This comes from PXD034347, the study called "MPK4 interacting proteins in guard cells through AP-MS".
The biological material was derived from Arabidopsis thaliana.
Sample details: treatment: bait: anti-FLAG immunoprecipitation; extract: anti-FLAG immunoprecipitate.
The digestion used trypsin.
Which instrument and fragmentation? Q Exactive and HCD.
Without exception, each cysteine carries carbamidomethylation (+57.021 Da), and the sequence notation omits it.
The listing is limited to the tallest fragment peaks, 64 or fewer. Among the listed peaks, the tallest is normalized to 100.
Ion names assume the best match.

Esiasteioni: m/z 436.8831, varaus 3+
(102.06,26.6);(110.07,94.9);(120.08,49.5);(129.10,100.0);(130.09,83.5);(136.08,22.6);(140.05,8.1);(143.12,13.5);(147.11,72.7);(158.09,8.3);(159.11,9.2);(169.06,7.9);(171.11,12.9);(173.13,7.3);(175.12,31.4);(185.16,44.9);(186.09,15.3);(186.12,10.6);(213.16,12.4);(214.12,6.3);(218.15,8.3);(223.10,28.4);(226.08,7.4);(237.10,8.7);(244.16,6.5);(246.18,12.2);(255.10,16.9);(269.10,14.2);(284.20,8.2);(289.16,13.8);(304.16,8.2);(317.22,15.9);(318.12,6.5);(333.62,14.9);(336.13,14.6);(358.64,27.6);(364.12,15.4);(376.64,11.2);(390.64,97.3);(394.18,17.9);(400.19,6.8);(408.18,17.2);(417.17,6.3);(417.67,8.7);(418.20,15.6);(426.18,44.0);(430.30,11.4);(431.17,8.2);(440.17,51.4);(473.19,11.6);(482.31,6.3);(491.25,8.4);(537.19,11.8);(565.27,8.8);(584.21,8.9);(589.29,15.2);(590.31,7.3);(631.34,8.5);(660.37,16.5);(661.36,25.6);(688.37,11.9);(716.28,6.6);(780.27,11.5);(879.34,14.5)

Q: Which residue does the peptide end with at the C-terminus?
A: K (lysine).

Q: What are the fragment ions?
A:
y1 147.11
y2 246.18
y3 317.22
y3 2+ 159.11
y4 430.30
b4 537.19
b4 2+ 269.10
b5 2+ 333.62
b6 780.27
b6 2+ 390.64
b7 879.34
b7 2+ 440.17
y1-H2O 129.10
y1-NH3 130.09
b3-CH4SO 336.13
b4-CH4SO 473.19
b6-CH4SO 716.28
b7-H2O 2+ 431.17
int VIA 284.20
Imm-E 102.06
Imm-H 110.07

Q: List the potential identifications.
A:
- HM(+15.99)DHENVIAVK | confident, 99%

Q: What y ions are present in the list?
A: y1, y2, y3 and y4.